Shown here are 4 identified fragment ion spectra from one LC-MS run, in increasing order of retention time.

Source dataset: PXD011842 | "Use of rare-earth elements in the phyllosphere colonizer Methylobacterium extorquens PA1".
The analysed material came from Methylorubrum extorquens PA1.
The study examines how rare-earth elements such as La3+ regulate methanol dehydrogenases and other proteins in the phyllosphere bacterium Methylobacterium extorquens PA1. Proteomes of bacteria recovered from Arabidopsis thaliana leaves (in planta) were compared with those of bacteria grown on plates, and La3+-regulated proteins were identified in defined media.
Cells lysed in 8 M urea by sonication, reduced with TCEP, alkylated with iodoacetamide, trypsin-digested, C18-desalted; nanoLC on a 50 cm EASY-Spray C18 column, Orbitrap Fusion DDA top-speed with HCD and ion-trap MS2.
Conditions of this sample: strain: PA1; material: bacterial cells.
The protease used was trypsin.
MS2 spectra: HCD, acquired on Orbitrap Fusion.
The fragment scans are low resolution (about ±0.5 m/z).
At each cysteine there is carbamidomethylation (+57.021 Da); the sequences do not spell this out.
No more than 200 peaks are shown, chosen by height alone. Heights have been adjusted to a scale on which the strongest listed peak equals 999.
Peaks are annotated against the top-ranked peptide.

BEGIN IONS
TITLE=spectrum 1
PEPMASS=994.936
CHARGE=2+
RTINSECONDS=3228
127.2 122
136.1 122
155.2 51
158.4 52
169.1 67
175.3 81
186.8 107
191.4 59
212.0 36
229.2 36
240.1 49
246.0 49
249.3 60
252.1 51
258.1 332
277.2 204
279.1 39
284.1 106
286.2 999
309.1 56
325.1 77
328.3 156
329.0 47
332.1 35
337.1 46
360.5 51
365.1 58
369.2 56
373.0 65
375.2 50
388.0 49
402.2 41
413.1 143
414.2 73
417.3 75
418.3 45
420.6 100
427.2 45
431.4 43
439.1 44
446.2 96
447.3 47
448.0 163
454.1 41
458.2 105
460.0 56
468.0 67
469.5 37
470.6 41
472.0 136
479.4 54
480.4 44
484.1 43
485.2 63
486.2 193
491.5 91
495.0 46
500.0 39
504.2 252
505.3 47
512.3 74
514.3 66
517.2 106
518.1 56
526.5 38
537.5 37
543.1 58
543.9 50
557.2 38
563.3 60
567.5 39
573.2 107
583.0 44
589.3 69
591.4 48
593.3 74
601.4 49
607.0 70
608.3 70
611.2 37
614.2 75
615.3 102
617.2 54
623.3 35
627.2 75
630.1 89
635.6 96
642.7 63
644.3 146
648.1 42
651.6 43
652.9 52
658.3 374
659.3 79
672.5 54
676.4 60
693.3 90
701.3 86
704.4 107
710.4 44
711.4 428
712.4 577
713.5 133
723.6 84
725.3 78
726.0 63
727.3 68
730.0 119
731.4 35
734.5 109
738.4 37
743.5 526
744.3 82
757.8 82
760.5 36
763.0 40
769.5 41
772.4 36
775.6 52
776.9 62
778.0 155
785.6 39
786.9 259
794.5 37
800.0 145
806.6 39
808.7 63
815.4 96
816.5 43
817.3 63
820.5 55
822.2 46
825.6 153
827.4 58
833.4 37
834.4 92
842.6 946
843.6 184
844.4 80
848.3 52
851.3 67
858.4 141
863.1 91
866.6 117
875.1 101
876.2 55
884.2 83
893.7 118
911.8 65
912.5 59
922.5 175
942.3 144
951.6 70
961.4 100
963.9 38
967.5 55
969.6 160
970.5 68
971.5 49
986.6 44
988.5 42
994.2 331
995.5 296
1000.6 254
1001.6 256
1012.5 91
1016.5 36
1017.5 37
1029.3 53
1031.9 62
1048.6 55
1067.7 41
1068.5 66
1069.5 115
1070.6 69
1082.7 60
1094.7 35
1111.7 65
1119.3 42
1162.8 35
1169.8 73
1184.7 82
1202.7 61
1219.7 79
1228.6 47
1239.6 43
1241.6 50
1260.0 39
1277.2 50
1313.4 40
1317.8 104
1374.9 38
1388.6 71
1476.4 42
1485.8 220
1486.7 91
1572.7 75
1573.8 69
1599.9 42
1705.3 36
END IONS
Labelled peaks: {"175.3": "y_1", "246.0": "y_2", "375.2": "y_3", "446.2": "y_4", "658.3": "y_6", "842.6": "y_8", "1000.6": "y_10", "1202.7": "y_12", "1388.6": "y_14", "1485.8": "y_15", "743.5": "y_15(2+)", "1572.7": "y_16", "786.9": "y_16(2+)", "286.2": "b_2", "504.2": "b_4", "601.4": "b_5", "727.3": "y_7-18", "486.2": "b_4-18", "258.1": "a_2", "573.2": "a_5", "644.3": "a_6", "505.3": "b_4 M+1", "843.6": "y_8 M+1", "1486.7": "y_15 M+1", "1573.8": "y_16 M+1"}
Peptide call: VWMSPADSDGTPSPDAEAR
ID confidence: 99%
Modified residues: none | Backbone bonds with an ion: 12 of 18 | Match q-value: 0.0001

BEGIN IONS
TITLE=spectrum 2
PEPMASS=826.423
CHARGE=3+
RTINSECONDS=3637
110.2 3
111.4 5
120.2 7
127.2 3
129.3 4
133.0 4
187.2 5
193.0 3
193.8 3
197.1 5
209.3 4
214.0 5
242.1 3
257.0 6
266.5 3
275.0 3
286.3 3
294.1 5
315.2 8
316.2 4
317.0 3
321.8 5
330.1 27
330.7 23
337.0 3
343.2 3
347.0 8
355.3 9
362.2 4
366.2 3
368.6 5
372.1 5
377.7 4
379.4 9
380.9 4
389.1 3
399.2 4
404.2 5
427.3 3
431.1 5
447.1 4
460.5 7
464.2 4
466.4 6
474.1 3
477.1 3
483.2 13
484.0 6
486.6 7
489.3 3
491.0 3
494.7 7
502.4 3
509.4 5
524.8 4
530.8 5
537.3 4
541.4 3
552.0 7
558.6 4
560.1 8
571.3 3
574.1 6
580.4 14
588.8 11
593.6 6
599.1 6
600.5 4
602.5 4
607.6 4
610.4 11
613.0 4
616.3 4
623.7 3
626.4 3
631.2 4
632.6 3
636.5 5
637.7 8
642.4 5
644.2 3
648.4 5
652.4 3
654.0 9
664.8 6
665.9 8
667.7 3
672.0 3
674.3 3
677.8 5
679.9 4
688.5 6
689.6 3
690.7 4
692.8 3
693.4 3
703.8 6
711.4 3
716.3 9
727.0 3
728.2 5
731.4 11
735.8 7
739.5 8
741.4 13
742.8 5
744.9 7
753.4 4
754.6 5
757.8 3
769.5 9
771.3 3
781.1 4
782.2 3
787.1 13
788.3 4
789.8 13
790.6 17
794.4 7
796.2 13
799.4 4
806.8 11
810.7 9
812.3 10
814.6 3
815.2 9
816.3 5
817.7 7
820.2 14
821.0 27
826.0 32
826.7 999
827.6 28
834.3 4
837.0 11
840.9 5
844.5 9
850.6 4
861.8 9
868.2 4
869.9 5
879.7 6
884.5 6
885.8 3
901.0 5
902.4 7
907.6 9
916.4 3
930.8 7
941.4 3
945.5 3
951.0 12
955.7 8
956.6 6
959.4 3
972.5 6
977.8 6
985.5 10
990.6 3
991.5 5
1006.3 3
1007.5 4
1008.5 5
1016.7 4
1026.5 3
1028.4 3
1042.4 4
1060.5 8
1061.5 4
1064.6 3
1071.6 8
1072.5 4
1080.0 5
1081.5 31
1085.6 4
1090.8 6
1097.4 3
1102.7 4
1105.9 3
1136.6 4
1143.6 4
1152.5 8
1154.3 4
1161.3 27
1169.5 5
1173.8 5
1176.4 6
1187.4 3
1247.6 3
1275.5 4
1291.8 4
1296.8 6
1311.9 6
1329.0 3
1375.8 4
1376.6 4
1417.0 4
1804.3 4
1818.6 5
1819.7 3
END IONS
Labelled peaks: {"1102.7": "y_9", "602.5": "y_10(2+)", "902.4": "y_15(2+)", "951.0": "y_16(2+)", "1007.5": "y_17(2+)", "1081.5": "y_18(2+)", "464.2": "b_3", "674.3": "b_5", "788.3": "b_6", "588.8": "b_9(2+)", "688.5": "b_11(2+)", "744.9": "b_12(2+)", "120.2": "F immonium"}
Peptide call: CRFLPNLCNVTLQSDTLNRR
ID confidence: 99%
Modified residues: only the fixed ones | Backbone bonds with an ion: 9 of 19 | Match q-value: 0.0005

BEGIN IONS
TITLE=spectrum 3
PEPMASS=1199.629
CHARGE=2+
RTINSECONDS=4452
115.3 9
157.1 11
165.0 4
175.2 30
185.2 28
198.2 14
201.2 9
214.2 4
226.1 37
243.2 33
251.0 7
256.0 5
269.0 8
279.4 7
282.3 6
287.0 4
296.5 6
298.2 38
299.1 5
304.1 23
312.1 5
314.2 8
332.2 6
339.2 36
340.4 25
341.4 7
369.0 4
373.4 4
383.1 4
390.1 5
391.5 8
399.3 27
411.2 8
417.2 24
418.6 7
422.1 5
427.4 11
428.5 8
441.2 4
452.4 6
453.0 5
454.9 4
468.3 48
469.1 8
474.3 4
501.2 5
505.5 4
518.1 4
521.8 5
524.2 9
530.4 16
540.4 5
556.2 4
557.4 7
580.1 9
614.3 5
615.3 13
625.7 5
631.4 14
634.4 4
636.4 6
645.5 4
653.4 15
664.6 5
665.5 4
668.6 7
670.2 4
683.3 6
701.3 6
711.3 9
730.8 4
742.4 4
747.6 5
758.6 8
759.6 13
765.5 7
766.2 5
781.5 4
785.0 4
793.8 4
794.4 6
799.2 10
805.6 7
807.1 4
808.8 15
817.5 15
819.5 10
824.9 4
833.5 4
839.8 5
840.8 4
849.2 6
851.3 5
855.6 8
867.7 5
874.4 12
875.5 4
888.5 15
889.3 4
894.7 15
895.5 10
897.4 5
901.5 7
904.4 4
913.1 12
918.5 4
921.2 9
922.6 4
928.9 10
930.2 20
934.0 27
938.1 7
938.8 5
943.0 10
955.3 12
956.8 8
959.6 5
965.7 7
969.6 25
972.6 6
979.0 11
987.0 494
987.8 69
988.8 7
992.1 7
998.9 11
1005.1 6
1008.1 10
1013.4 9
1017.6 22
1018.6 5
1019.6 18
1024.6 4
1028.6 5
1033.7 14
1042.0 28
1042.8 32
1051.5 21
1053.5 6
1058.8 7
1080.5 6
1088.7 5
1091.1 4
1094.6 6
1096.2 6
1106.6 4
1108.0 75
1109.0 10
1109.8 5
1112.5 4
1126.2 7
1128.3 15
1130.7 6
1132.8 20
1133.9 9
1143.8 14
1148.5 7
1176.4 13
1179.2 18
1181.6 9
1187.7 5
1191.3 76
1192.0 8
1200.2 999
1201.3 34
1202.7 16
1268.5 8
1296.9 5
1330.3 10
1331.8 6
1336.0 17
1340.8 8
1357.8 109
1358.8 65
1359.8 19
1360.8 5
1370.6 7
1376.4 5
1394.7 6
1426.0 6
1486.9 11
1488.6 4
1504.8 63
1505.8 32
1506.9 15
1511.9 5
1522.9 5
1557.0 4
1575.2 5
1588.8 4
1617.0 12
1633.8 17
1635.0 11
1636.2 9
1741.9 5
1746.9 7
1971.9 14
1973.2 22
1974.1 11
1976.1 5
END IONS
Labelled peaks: {"175.2": "y_1", "304.1": "y_2", "417.2": "y_3", "530.4": "y_4", "631.4": "y_5", "888.5": "y_7", "1017.6": "y_8", "1357.8": "y_11", "1504.8": "y_12", "1633.8": "y_13", "817.5": "y_13(2+)", "1971.9": "y_16", "987.0": "y_16(2+)", "1108.0": "y_18(2+)", "185.2": "b_2", "298.2": "b_3", "427.4": "b_4", "894.7": "b_8", "1486.9": "y_12-18", "895.5": "b_8 M+1", "1018.6": "y_8 M+1", "1358.8": "y_11 M+1", "1505.8": "y_12 M+1"}
Peptide call: LALEPQIEFPKDEEQTIIER
ID confidence: 99%
Modified residues: none | Backbone bonds with an ion: 13 of 19 | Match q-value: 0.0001

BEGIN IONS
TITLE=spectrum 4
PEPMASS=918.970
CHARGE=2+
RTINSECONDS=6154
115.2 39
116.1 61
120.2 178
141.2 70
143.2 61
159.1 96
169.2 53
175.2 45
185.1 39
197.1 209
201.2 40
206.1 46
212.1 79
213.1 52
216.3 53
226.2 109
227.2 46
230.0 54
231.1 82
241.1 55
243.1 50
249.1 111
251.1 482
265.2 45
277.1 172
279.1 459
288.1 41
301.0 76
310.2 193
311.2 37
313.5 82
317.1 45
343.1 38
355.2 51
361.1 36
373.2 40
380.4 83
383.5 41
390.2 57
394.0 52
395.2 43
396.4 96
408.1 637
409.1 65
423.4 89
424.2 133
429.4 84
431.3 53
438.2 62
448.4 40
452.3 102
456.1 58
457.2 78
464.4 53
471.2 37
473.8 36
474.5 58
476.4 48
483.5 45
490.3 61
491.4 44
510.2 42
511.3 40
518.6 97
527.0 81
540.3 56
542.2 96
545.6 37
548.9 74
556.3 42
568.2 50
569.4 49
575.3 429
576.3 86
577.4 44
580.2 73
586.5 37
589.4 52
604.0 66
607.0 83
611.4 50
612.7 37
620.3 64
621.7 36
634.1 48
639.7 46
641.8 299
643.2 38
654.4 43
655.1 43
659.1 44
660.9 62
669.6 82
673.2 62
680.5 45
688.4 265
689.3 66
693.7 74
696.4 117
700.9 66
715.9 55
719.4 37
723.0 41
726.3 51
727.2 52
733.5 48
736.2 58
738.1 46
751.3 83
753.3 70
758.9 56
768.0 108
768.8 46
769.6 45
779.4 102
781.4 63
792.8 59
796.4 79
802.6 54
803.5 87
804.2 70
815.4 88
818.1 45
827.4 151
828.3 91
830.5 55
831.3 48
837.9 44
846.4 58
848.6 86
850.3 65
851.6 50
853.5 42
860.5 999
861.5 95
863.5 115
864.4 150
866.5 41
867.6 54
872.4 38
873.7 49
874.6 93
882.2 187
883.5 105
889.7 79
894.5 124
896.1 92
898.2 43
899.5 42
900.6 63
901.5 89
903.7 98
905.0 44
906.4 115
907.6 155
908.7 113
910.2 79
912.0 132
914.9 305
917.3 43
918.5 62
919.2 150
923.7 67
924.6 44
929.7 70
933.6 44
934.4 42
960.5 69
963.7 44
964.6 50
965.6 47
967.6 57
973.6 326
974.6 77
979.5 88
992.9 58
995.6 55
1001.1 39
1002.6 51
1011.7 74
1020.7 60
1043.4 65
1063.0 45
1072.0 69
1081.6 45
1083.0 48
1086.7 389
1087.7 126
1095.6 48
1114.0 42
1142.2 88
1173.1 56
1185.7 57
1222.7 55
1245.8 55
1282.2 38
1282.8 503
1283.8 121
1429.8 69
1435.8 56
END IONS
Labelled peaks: {"175.2": "y_1", "575.3": "y_6", "688.4": "y_7", "803.5": "y_8", "860.5": "y_9", "973.6": "y_10", "1086.7": "y_11", "1185.7": "y_12", "1282.8": "y_13", "641.8": "y_13(2+)", "1429.8": "y_14", "279.1": "b_2", "408.1": "b_3", "751.3": "b_6", "864.4": "b_7", "390.2": "b_3-18", "846.4": "b_7-18", "251.1": "a_2", "380.4": "a_3", "120.2": "F immonium", "409.1": "b_3 M+1", "576.3": "y_6 M+1", "689.3": "y_7 M+1", "861.5": "y_9 M+1", "974.6": "y_10 M+1", "1087.7": "y_11 M+1", "1283.8": "y_13 M+1"}
Peptide call: MFEFPVLIGDIGGTNAR
ID confidence: 99%
Modified residues: none | Backbone bonds with an ion: 11 of 16 | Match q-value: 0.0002